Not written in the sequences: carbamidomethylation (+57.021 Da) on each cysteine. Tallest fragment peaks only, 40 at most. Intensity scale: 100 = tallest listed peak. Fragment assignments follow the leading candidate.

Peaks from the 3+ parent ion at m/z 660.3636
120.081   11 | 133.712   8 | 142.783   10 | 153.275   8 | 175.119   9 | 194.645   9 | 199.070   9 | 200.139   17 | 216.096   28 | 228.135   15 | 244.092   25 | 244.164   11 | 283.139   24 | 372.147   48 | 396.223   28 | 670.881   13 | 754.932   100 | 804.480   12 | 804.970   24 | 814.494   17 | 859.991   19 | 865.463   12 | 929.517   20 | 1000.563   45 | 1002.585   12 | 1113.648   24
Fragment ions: 244.164 is y2 +PK; 814.494 is y7; 929.517 is y8 +D; 1000.563 is y9 +A; 1113.648 is y10 +I; 670.881 is y12++ +NL; 754.932 is y14++ +PA; 804.480 is y15++ +V; 244.092 is b2 +NE; 372.147 is b3 +Q; 859.991 is y16-NH3++; 216.096 is a2; 200.139 is internal QV-CO; 228.135 is internal QV; 283.139 is internal PAN; 396.223 is internal QVPA
What it could be:
- NEQVPANLIADAVMLRPK, almost certain
Modified residues: none; Monoisotopic mass: 1978.0670 Da; Error: +1.0 ppm; Share of listed intensity explained: 80%; Backbone bonds with an ion: 9 of 17; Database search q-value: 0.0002; Protein match: SWI/SNF chromatin remodeling complex core catalytic subunit swsn-4 (swsn-4, G5EF53); Organism: Caenorhabditis elegans; Observed mass: 1978.069 Da

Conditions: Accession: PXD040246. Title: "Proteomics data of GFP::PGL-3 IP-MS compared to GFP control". The analysed material came from Caenorhabditis elegans. Experimental condition: material: embryos; treatment: heat stress (26 °C); extract: GFP-Trap immunoprecipitation. Protease: trypsin. How were the spectra acquired? On Orbitrap Exploris 480, using HCD.